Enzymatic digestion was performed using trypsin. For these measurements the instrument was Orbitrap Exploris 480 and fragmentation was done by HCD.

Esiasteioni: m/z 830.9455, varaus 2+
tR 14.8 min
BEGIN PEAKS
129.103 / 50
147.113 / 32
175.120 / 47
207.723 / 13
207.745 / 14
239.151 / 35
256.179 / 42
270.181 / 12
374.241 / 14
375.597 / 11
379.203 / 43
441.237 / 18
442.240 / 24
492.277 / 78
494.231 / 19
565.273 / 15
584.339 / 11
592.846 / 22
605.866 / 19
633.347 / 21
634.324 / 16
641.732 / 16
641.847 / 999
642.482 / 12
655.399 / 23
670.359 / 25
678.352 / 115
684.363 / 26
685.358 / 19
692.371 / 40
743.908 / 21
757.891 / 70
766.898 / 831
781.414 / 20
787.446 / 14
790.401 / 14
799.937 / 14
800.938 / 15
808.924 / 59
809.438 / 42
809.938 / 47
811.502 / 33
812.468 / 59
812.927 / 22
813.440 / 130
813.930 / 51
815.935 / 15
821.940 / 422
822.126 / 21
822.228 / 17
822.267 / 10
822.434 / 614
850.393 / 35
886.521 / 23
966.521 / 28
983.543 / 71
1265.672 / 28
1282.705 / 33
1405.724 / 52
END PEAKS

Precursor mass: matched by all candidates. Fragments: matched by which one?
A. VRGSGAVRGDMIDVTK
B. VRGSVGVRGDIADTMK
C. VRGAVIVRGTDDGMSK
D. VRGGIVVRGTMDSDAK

Candidate B: VRGSVGVRGDIADTMK.

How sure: confident, 99%
Annotation: 129.103 y1-H2O, 147.113 y1, 239.151 b2-NH3, 256.179 b2, 379.203 y3, 442.240 int RGDI, 492.277 b10++, 494.231 y4, 565.273 y5, 584.339 b12++, 633.347 b13-NH3++, 641.847 b13++, 655.399 b7, 678.352 y6, 692.371 b14++, 757.891 b15++, 781.414 y15++, 811.502 b8, 821.940 parent-H2O++, 822.434 parent-NH3++, 850.393 y8, 966.521 b10-NH3, 983.543 b10, 1265.672 b13-NH3, 1282.705 b13, 1405.724 y14